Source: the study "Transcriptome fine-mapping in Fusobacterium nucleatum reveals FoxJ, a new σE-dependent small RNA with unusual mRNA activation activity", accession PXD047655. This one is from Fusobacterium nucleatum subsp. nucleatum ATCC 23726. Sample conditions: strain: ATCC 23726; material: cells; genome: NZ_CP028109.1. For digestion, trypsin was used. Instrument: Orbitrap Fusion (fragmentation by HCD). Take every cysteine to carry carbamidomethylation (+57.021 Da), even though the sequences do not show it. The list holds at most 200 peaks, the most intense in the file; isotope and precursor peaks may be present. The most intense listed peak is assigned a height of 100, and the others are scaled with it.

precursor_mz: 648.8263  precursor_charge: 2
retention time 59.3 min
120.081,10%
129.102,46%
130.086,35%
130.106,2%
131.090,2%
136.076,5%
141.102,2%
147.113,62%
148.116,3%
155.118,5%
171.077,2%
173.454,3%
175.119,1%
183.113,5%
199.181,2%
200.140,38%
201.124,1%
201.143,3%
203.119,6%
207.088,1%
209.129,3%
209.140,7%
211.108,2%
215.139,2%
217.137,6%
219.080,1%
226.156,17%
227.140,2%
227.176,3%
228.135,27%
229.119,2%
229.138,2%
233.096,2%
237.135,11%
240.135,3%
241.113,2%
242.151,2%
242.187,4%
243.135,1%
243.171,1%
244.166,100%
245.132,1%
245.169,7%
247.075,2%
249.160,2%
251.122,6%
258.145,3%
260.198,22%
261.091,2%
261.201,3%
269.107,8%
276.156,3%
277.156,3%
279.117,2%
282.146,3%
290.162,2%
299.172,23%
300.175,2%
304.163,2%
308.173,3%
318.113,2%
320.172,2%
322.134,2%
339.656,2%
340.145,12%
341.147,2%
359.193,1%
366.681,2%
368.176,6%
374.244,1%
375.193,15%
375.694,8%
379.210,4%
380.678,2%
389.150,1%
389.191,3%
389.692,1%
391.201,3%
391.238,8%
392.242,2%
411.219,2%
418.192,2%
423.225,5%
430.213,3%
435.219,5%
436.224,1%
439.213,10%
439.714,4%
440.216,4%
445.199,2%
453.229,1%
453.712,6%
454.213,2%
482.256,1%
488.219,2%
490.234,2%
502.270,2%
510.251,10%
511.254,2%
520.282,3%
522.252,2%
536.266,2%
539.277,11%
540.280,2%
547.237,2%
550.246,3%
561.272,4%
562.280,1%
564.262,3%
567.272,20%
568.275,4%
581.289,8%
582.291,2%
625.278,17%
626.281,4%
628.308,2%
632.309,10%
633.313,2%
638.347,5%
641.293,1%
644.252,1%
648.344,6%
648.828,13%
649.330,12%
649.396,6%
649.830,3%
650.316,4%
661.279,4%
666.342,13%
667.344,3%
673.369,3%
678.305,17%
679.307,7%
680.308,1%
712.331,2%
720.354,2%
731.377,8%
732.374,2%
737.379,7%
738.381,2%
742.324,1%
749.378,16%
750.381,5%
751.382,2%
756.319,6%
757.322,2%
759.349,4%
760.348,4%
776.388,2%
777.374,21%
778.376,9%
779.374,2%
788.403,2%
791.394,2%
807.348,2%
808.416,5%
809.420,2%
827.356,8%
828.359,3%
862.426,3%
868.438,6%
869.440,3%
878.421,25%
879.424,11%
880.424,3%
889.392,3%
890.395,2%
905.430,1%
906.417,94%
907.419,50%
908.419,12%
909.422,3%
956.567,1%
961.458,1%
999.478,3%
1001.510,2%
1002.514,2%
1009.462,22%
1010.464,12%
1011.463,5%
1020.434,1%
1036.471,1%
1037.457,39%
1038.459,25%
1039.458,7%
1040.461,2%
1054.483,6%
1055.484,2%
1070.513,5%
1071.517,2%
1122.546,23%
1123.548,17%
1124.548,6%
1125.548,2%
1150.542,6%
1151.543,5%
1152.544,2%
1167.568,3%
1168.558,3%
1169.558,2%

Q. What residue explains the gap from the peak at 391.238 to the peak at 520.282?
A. Gap of 129.044 observed, consistent with residue mass 129.043 for glutamate (E).

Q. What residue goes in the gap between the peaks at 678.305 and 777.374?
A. A difference of 99.069 is observed; it matches valine (V), residue mass 99.068.

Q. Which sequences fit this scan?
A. FMRENVEMLK (confidence 99%)

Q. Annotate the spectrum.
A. 120.081 is imm. F, 129.102 is y1-H2O, 130.086 is y1-NH3, 130.106 is y1-H2O iso1, 131.090 is y1-NH3 iso1, 147.113 is y1, 148.116 is y1 iso1, 242.187 is y2-H2O, 243.171 is y2-NH3, 251.122 is a2, 260.198 is y2, 261.201 is y2 iso1, 279.117 is b2, 339.656 is b5++, 380.678 is b6-NH3++, 389.191 is b6++, 389.692 is b6++ iso1, 391.238 is y3, 392.242 is y3 iso1, 418.192 is b3-NH3, 435.219 is b3, 436.224 is b3 iso1, 445.199 is b7-NH3++, 453.712 is b7++, 454.213 is b7++ iso1, 502.270 is y4-H2O, 520.282 is y4, 536.266 is a4, 547.237 is b4-NH3, 564.262 is b4, 648.828 is precursor++, 649.330 is precursor++ iso1, 649.830 is precursor++ iso2, 661.279 is b5-NH3, 678.305 is b5, 679.307 is b5 iso1, 680.308 is b5 iso2, 749.378 is a6, 750.381 is a6 iso1, 751.382 is a6 iso2, 777.374 is b6, 778.376 is b6 iso1, 779.374 is b6 iso2, 878.421 is a7, 879.424 is a7 iso1, 880.424 is a7 iso2, 889.392 is b7-NH3, 890.395 is b7-NH3 iso1, 906.417 is b7, 907.419 is b7 iso1, 908.419 is b7 iso2, 909.422 is b7 iso3, 1001.510 is y8-NH3, 1002.514 is y8-NH3 iso1, 1009.462 is a8, 1010.464 is a8 iso1, 1011.463 is a8 iso2, 1020.434 is b8-NH3, 1037.457 is b8, 1038.459 is b8 iso1, 1039.458 is b8 iso2, 1040.461 is b8 iso3, 1122.546 is a9, 1123.548 is a9 iso1, 1124.548 is a9 iso2, 1125.548 is a9 iso3, 1150.542 is b9, 1151.543 is b9 iso1, 1152.544 is b9 iso2

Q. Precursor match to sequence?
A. Calc. m/z 648.8256, error +1.1 ppm.

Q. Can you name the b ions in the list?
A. b2, b3, b4, b5, b6, b7, b8 and b9.

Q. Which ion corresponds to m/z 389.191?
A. That's b6++ at m/z 389.191, in other words the first 6 residues (FMRENV), charge 2+.

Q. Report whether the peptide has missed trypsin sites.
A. Number missed: 1, directly after R3.